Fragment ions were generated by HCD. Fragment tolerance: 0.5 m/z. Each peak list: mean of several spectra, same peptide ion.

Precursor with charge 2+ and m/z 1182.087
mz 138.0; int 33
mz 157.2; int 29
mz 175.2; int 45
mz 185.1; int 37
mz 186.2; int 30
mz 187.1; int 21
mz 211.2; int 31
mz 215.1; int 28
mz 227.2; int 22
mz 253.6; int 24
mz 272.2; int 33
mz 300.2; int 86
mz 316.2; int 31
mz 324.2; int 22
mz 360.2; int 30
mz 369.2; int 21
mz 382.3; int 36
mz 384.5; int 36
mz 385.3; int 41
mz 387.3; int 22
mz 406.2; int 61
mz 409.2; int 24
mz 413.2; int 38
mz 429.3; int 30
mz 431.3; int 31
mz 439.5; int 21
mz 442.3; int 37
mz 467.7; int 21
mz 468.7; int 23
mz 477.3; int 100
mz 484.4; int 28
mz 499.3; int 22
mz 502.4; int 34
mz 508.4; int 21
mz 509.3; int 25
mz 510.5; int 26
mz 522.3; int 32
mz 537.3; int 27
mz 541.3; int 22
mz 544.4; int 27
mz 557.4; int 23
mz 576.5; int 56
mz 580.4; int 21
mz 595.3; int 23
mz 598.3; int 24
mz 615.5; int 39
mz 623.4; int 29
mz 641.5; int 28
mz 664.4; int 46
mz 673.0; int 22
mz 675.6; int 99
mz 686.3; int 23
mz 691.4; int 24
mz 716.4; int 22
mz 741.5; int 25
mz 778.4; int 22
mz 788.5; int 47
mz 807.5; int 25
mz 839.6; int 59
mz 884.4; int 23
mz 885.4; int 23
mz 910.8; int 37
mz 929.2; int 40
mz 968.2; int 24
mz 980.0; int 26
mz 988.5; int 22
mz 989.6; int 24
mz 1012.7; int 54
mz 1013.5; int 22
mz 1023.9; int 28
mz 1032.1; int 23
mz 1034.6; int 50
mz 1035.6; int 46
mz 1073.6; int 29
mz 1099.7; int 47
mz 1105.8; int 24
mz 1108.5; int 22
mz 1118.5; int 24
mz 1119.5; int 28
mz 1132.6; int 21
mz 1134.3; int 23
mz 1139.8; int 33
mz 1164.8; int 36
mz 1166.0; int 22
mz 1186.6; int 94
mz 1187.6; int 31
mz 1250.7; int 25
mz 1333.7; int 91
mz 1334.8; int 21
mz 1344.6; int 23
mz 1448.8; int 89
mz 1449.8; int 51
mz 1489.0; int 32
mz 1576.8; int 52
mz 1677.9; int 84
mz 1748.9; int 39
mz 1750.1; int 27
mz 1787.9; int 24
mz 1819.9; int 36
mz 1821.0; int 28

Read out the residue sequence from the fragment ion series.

With m/z 1182.087 and charge 2+, the precursor has a neutral mass of 2362.159 Da.

y-ion ladder, read starting at the C-terminus, from H2O plus a proton (19.018):
y1 175.2: +156.2 = R
y 406.2: +231.0 = a gap, perhaps C + K/Q
y 477.3: +71.1 = A
y 576.5: +99.2 = V
y 675.6: +99.1 = V
y 788.5: +112.9 = L/I
y 1012.7: +224.2 = a gap, perhaps H + S
y 1099.7: +87.0 = S
y 1186.6: +86.9 = S
y 1333.7: +147.1 = F
y 1448.8: +115.1 = D
y 1576.8: +128.0 = K/Q
y 1677.9: +101.1 = T
y 1748.9: +71.0 = A
y 1819.9: +71.0 = A
What remains between the final y ion and the whole peptide (MH+)? 543.3 = residues left unassigned

The b ladder begins at 1.007 (a proton) and is read from the N-terminus:
b2 185.1: +184.1 = a gap, perhaps A + L/I, or P + S
b3 300.2: +115.1 = D
b4 413.2: +113.0 = L/I
b5 544.4: +131.2 = M
b6 615.5: +71.1 = A
b7 686.3: +70.8 = A
b 1787.9: +1101.6 = residues left unassigned

Together the steps give {184.1}DLMAAT(K/Q)DFSS{224.2}LVVA{231.0}R, with each open stretch written as its mass. Any L could be I.

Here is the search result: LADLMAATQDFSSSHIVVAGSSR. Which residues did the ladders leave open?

The gap of 184.1 is LA, calculated 184.121.
The gap of 224.2 is SH, calculated 224.091.
The gap of 231.0 is GSS, calculated 231.086.
Its calculated mass is 2362.159 Da, and the precursor gives 2362.159.

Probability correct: 0.99
Matched peaks: 477.3 (y5+), 675.6 (y7+), 1186.6 (y12+), 1333.7 (y13+), 1448.8 (y14+), 300.2 (b3+), 1677.9 (y16+), 406.2 (y4+), 839.6 (y16++), 576.5 (y6+), 1012.7 (y10+), 1576.8 (y15+), 1449.8 (y14+ isotope), 788.5 (y8+), 1099.7 (y11+), 175.2 (y1+), 385.3 (a4+), 615.5 (b6+), 1748.9 (y17+), 413.2 (b4+), 185.1 (b2+), 910.8 (y18++), 1819.9 (y18+), 272.2 (a3+), 1187.6 (y12+ isotope), 157.2 (a2+ or y1-H2O+), 1821.0 (y18+ isotope), 544.4 (b5+), 598.3 (b6-NH3+), 1787.9 (b17+), 686.3 (b7+), 1334.8 (y13+ isotope)